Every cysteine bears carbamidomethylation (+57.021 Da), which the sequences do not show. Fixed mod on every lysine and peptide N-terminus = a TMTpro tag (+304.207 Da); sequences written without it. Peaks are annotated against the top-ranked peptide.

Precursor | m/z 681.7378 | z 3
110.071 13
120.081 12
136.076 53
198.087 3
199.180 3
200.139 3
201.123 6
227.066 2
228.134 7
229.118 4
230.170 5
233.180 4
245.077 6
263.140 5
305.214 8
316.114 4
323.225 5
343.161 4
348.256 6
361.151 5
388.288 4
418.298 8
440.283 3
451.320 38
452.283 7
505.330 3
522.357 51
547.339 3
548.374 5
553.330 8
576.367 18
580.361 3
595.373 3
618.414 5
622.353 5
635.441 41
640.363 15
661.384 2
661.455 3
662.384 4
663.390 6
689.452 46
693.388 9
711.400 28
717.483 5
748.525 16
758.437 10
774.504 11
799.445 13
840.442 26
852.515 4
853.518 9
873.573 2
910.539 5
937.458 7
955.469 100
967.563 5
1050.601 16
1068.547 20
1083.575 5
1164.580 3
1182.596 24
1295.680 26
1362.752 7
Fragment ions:
| m/z | ion |
|---|---|
| 451.320 | y1 |
| 522.357 | y2 |
| 635.441 | y3 |
| 748.525 | y4 |
| 452.283 | b1 |
| 553.330 | b2 |
| 640.363 | b3 |
| 711.400 | b4 |
| 840.442 | b5 |
| 955.469 | b6 |
| 1068.547 | b7 |
| 1182.596 | b8 |
| 1295.680 | b9 |
| 505.330 | y2-NH3 |
| 618.414 | y3-NH3 |
| 622.353 | b3-H2O |
| 693.388 | b4-H2O |
| 937.458 | b6-H2O |
| 1164.580 | b8-H2O |
| 200.139 | int. IN-CO |
| 201.123 | int. DI-CO |
| 227.066 | int. ED-H2O |
| 228.134 | int. IN |
| 229.118 | int. DI |
| 245.077 | int. ED |
| 316.114 | int. AED |
| 343.161 | int. DIN |
| 120.081 | imm(F) |
| 305.214 | cleaved tag |
Possible peptides: {"FTSAEDINLLIAK": "tentative", "FTSAEDLNLLIAK": "tentative"}

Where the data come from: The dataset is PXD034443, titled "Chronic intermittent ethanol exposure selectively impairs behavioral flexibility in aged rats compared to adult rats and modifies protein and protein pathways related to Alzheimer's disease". This one is from Rattus norvegicus. Conditions of this sample: material: hippocampus; time: aged (70 weeks old at start); tmt mix: ethanol gavage and water gavage rats; fraction: 11. The digesting enzyme was trypsin. The instrument was Q Exactive HF.